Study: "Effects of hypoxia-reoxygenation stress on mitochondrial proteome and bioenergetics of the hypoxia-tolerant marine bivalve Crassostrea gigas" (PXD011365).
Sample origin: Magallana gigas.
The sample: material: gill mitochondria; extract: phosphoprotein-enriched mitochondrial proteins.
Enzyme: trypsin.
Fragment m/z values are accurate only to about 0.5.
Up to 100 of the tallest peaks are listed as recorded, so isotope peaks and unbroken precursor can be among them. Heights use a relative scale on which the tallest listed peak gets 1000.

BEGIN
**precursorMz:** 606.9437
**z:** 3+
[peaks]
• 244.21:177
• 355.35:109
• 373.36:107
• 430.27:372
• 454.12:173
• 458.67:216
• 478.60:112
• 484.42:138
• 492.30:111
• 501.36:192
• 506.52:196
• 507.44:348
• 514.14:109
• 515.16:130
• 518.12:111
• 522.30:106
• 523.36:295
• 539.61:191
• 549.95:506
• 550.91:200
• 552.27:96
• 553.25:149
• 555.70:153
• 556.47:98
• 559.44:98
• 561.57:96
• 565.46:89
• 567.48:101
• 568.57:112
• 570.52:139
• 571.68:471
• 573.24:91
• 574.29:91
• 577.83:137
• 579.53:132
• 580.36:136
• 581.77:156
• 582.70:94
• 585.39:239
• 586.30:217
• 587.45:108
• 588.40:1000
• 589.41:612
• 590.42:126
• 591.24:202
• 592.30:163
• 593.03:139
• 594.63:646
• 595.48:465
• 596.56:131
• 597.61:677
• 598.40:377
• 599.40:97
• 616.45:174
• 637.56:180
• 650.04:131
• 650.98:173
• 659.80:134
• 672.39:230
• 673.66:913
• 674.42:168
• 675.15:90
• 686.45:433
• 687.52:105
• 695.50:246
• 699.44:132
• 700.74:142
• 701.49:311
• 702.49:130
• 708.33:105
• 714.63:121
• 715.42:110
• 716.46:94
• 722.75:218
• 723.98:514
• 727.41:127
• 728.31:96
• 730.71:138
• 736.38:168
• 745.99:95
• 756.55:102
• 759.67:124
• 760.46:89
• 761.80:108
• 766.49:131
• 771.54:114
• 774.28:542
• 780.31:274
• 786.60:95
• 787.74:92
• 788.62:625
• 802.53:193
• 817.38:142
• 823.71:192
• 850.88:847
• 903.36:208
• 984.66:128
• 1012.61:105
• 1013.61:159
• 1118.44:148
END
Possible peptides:
1. GQDEC(+71.04)GIESQISAGEPK | 0.65
What each peak is:
| m/z | ion |
|---|---|
| 244.21 | y2 |
| 373.36 | y3 |
| 430.27 | y4 or b4 |
| 501.36 | y5 |
| 523.36 | y10++ |
| 588.40 | y6 |
| 616.45 | b11++ |
| 686.45 | b13-H2O++ or y13-H2O++ |
| 695.50 | b13++ or y13++ |
| 701.49 | y7 |
| 702.49 | y7 iso1 |
| 723.98 | b14++ |
| 774.28 | b7 |
| 788.62 | b15++ |
| 817.38 | y15++ |
| 903.36 | b8 |
| 1118.44 | b10 |